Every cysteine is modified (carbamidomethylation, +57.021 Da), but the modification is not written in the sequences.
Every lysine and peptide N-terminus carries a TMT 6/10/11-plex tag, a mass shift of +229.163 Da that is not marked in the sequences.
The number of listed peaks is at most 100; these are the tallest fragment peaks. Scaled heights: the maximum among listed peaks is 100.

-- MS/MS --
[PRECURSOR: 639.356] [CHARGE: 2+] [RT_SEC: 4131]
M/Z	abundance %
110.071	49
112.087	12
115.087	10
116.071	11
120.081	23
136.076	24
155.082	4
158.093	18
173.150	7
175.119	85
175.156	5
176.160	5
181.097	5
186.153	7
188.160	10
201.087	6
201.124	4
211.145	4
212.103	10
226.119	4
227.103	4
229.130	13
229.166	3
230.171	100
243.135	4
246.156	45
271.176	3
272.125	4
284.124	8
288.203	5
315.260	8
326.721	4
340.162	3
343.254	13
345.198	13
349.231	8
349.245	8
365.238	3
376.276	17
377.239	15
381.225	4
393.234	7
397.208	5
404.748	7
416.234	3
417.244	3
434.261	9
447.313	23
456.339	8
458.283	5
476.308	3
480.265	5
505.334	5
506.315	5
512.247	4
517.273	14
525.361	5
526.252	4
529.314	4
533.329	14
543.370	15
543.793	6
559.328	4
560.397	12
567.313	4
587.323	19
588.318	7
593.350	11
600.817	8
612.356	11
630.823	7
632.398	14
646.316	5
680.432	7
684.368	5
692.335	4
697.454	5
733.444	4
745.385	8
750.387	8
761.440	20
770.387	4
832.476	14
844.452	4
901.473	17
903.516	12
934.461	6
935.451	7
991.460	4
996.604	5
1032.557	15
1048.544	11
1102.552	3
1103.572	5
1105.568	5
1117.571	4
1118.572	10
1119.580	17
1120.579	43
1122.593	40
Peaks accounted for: 175.119 y1+; 246.156 y2+; 517.273 y5+; 646.316 y6+; 745.385 y7+; 844.452 y8+; 901.473 y9+; 377.239 b1+; 434.261 b2+; 533.329 b3+; 632.398 b4+; 761.440 b5+; 832.476 b6+; 903.516 b7+; 1032.557 b8+; 158.093 y1-NH3+; 229.130 y2-NH3+; 349.245 a1+; 505.334 a3+; 733.444 a5+; 272.125 int(EAA); 112.087 immonium R-NH3; 120.081 immonium F; 230.171 cleaved tag
Possible peptides:
  FGVVEAAEAR | 0.99
Mods: only the fixed ones; Calculated mass: 1276.6978 Da; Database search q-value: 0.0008; Measured neutral mass: 1276.697 Da

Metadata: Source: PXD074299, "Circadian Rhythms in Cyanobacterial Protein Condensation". The sample was taken from Synechococcus elongatus PCC 7942 = FACHB-805. For digestion, trypsin was used. Instrument and fragmentation method: Orbitrap Fusion Lumos, HCD.